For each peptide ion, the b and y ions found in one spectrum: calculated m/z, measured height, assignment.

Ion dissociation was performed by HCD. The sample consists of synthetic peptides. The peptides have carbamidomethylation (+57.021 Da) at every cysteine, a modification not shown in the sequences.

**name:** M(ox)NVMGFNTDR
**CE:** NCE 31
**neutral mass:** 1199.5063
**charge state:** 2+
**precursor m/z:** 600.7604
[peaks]
(840.367;100)[y(7)] (709.326;69)[y(6)]
(361.154;51)[b(3)] (262.086;36)[b(2)]
(939.435;26)[y(8)] (175.119;13)[y(1)]
(652.305;9)[y(5)] (505.237;9)[y(4)]
(1053.478;9)[y(9)] (391.194;3)[y(3)]
(492.194;2)[b(4)] (290.146;2)[y(2)]
(420.687;1)[y(7)++]

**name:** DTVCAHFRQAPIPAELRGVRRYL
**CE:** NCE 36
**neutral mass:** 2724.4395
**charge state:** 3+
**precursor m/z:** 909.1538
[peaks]
(516.825;100)[y(8)++] (593.775;65)[b(10)++]
(451.266;54)[y(3)] (217.082;29)[b(2)]
(558.256;28)[b(9)++] (460.283;24)[y(7)++]
(763.457;23)[y(6)] (870.007;19)[y(15)++]
(770.460;17)[y(13)++] (665.391;17)[y(11)++]
(698.843;17)[b(12)++] (684.277;15)[b(6)]
(642.301;15)[b(11)++] (1186.542;13)[b(10)]
(1138.097;12)[b(20)++] (476.181;10)[b(4)]
(547.218;8)[b(5)]

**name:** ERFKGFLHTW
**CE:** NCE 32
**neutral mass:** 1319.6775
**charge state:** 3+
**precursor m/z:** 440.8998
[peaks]
(205.097;100)[y(1)] (508.277;98)[b(8)++]
(306.145;72)[y(2)] (286.151;38)[b(2)]
(558.801;30)[b(9)++] (556.288;27)[y(4)]
(561.314;26)[b(4)] (878.488;23)[b(7)]
(765.404;18)[b(6)] (433.219;13)[b(3)]
(439.748;13)[b(7)++] (309.672;12)[b(5)++]
(618.336;11)[b(5)]

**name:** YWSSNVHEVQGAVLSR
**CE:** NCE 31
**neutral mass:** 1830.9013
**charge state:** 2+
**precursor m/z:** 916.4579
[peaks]
(1095.591;100)[y(10)] (958.532;50)[y(9)]
(829.489;43)[y(8)] (741.887;42)[y(14)++]
(730.421;30)[y(7)] (602.362;25)[y(6)]
(1194.659;21)[y(11)] (1003.427;19)[b(8)]
(1482.766;17)[y(14)] (350.150;16)[b(2)]
(375.235;16)[y(3)] (834.926;16)[y(15)++]
(698.371;14)[y(13)++] (548.299;14)[y(10)++]
(874.384;13)[b(7)] (1308.702;12)[y(12)]
(175.119;12)[y(1)] (262.151;10)[y(2)]
(1102.495;10)[b(9)] (654.855;5)[y(12)++]
(737.325;5)[b(6)] (474.303;4)[y(4)]
(597.833;4)[y(11)++] (437.182;4)[b(3)]
(1395.734;4)[y(13)] (1358.612;4)[b(12)]
(1230.554;3)[b(10)] (545.341;3)[y(5)]

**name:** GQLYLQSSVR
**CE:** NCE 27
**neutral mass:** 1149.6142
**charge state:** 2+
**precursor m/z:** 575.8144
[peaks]
(852.457;100)[y(7)] (186.087;90)[b(2)]
(965.541;72)[y(8)] (689.394;62)[y(6)]
(576.310;59)[y(5)] (299.171;41)[b(3)]
(448.251;23)[y(4)] (175.119;13)[y(1)]
(361.219;9)[y(3)] (462.235;8)[b(4)]
(483.274;7)[y(8)++] (274.187;5)[y(2)]
(703.377;3)[b(6)] (345.201;2)[y(6)++]
(426.732;1)[y(7)++]

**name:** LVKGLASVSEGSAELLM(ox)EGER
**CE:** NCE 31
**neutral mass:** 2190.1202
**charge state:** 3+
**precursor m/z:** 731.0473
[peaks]
(750.345;100)[y(6)] (637.261;77)[y(5)]
(992.472;64)[y(8)] (175.119;57)[y(1)]
(863.429;51)[y(7)] (361.183;38)[y(3)]
(490.226;38)[y(4)] (712.322;37)[y(13)++]
(1423.637;33)[y(13)] (213.160;31)[b(2)]
(925.944;27)[y(18)++] (768.498;21)[b(8)]
(1063.509;18)[y(9)] (375.676;17)[y(6)++]
(582.397;17)[b(6)] (669.429;15)[b(7)]
(564.817;15)[b(12)++] (511.360;14)[b(5)]
(1207.562;14)[y(11)] (855.530;13)[b(9)]
(432.218;13)[y(7)++]

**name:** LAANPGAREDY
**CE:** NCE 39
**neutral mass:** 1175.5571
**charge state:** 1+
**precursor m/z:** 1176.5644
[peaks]
(185.128;100)[b(2)] (995.490;51)[b(10)]
(256.166;42)[b(3)] (807.363;37)[y(7)]
(370.208;31)[b(4)] (751.421;22)[b(8)]
(182.081;13)[y(1)] (880.464;12)[b(9)]
(582.252;10)[y(4)] (653.289;7)[y(5)]
(524.283;7)[b(6)] (595.320;6)[b(7)]
(297.108;5)[y(2)] (921.406;5)[y(8)]
(467.261;4)[b(5)] (992.443;4)[y(9)]
(710.310;4)[y(6)] (426.151;3)[y(3)]
(1063.480;2)[y(10)]

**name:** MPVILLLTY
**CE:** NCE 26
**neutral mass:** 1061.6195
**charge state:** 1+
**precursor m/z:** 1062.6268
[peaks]
(667.421;100)[b(6)] (554.337;68)[b(5)]
(780.505;42)[b(7)] (441.253;32)[b(4)]
(328.169;16)[b(3)] (881.553;15)[b(8)]
(735.465;7)[y(6)] (396.213;2)[y(3)]
(283.129;2)[y(2)] (229.101;1)[b(2)]

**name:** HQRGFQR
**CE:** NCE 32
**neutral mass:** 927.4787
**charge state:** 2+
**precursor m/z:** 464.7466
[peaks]
(175.119;100)[y(1)] (754.374;58)[b(6)]
(507.267;41)[y(4)] (396.217;29)[y(6)++]
(266.125;25)[b(2)] (377.691;16)[b(6)++]
(422.226;8)[b(3)] (332.188;8)[y(5)++]
(626.316;7)[b(5)] (663.369;6)[y(5)]

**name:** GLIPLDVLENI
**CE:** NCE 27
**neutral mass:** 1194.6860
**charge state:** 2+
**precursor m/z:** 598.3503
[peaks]
(912.504;100)[y(8)] (246.145;31)[y(2)]
(284.197;30)[b(3)] (171.113;24)[b(2)]
(132.102;17)[y(1)] (708.429;11)[b(7)]
(488.271;8)[y(4)] (375.187;6)[y(3)]
(950.556;5)[b(9)] (821.513;4)[b(8)]
(587.340;4)[y(5)] (1064.599;3)[b(10)]
(381.250;3)[b(4)] (1025.588;3)[y(9)]
(494.334;1)[b(5)] (609.361;1)[b(6)]

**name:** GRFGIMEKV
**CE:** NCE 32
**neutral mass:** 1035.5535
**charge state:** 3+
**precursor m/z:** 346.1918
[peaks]
(418.220;100)[b(4)] (246.181;72)[y(2)]
(214.130;22)[b(2)] (531.304;18)[b(5)]
(506.264;14)[y(4)] (375.224;12)[y(3)]
(118.086;10)[y(1)] (361.198;10)[b(3)]